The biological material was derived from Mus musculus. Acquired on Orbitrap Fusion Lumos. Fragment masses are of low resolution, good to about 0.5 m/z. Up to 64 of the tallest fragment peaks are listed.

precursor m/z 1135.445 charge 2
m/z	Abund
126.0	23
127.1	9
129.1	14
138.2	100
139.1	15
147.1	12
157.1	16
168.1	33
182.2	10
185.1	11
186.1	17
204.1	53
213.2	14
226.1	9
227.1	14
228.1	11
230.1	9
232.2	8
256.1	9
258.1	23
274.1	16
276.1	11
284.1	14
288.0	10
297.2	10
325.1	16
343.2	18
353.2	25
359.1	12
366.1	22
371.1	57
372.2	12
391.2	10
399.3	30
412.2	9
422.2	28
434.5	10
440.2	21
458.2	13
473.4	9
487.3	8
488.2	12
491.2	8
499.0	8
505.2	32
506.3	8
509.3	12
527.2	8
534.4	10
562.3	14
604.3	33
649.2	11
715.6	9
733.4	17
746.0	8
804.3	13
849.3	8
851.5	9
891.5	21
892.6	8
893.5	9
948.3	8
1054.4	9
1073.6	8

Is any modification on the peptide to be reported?
Yes; cyclisation to pyroglutamate on the N-terminus.

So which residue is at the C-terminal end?
Lysine, i.e. K.

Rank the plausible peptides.
1. [Gln->pyro-Glu]-QDGSSSASDPDADYSAEVNDEK (0.99)

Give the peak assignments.
147.1 is y1, 276.1 is y2, 391.2 is y3, 505.2 is y4, 604.3 is y5, 733.4 is y6, 891.5 is y8, 1054.4 is y9, 227.1 is b2, 284.1 is b3, 371.1 is b4, 458.2 is b5, 129.1 is y1-H2O, 488.2 is y4-NH3, 353.2 is b4-H2O, 440.2 is b5-H2O, 527.2 is b6-H2O, 256.1 is a3, 343.2 is a4, 1073.6 is a12, 372.2 is b4 M+1, 506.3 is y4 M+1, 892.6 is y8 M+1

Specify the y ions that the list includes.
y1, y2, y3, y4, y5, y6, y8 and y9.